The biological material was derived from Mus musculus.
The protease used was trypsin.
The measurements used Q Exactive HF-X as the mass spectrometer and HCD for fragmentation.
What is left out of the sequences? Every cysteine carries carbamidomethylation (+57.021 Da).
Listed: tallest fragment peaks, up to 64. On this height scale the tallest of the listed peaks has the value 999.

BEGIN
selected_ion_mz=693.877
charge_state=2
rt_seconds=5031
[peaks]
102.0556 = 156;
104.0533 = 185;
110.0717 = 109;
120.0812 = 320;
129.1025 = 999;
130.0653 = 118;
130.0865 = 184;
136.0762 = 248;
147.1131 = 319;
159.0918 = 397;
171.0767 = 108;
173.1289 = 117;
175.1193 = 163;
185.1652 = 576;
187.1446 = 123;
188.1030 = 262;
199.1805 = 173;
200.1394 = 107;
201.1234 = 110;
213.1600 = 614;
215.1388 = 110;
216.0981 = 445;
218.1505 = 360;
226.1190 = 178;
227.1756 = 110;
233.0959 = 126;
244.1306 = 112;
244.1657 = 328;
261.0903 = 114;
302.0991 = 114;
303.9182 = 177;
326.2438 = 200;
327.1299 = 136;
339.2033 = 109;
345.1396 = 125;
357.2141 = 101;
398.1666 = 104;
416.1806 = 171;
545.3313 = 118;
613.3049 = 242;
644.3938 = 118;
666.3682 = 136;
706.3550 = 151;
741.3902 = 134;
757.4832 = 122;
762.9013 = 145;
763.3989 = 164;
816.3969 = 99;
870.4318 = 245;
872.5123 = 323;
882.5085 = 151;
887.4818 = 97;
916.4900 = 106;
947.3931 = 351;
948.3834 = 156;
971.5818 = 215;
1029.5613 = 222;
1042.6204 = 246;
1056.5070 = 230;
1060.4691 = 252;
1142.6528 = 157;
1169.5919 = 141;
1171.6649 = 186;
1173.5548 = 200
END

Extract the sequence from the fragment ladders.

The precursor has m/z 693.877 and charge 2+, which gives a neutral mass of 1385.739 Da.

y ladder as read from the C-terminus, with water plus a proton (19.018) as the base:
y1 147.1131: +128.0953 = K
y2 244.1657: +97.0526 = P
y 545.3313: +301.1656 = unidentified residues
y 644.3938: +99.0625 = V
y 757.4832: +113.0894 = L/I
y 872.5123: +115.0291 = D
y 971.5818: +99.0695 = V
y 1042.6204: +71.0386 = A
y 1171.6649: +129.0445 = E
Step from the last y ion to MH+: 215.08 = a gap, perhaps N + T, or Q + S

We read the b series from the N-terminus, starting from a proton (1.007):
b2 216.0981: +215.0908 = a gap, perhaps N + T, or Q + S
b3 345.1396: +129.0415 = E
b4 416.1806: +71.0410 = A

Reading, N- to C-terminus: <215.0908>EAVDLV<301.1656>PK (unresolved stretches are given as masses). Each L may be isoleucine.

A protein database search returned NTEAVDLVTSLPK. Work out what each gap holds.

215.0908: NT, 215.091 by calculation
301.1656: TSL, 301.164 by calculation
Its calculated mass is 1385.740 Da, and the precursor gives 1385.739.

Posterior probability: 99%
Annotation: 102.0556 [Imm-E], 129.1025 [y1-H2O], 130.0865 [y1-NH3], 147.1131 [y1], 188.1030 [a2], 216.0981 [b2], 244.1657 [y2], 327.1299 [b3-H2O], 345.1396 [b3], 398.1666 [b4-H2O], 416.1806 [b4], 545.3313 [y5], 644.3938 [y6], 757.4832 [y7], 872.5123 [y8], 971.5818 [y9], 1042.6204 [y10], 1171.6649 [y11]